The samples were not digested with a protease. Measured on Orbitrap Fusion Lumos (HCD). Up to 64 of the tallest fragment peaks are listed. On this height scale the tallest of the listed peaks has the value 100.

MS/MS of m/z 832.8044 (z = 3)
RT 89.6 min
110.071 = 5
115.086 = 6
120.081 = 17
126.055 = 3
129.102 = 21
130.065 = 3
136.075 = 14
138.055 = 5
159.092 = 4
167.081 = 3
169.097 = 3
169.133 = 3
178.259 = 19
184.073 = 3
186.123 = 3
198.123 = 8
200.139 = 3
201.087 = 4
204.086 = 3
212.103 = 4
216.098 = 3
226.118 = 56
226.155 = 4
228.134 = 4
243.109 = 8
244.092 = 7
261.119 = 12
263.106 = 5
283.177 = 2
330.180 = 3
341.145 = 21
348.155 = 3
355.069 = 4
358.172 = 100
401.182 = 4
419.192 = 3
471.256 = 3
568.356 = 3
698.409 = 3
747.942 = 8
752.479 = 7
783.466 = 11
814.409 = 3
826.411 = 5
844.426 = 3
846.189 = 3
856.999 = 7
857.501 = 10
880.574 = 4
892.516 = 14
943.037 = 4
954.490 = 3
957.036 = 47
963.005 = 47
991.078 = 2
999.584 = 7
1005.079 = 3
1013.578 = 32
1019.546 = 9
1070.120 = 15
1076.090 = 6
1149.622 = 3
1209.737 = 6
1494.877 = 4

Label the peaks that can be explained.
358.172: y3; 226.118: int. PQ; 957.036: b17^2+; 1013.578: b18^2+; 341.145: y3-NH3; 120.081: Imm-F; 1070.120: b19^2+; 892.516: b16^2+; 261.119: y2; 783.466: b14^2+; 857.501: b15^2+ 13C; 198.123: int. PQ-CO; 243.109: y2-H2O; 747.942: b13^2+; 244.092: y2-NH3; 856.999: b15^2+; 752.479: b7; 1209.737: b11; 159.092: Imm-W; 201.087: int. AE; 880.574: b8; 1494.877: b13; 401.182: int. DWV; 568.356: b5; 419.192: int. AFAE; 698.409: b12^2+; 471.256: y4; 348.155: int. FAE

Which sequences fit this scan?
[Acetyl]-AGRKLALKTIDWVAFAEIIPQN (good); alternatively AGRK[Acetyl]LALKTIDWVAFAEIIPQN (speculative)

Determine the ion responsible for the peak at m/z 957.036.
The peak at m/z 957.036 is b17^2+: the first 17 residues (AGRKLALKTIDWVAFAE), charge 2+.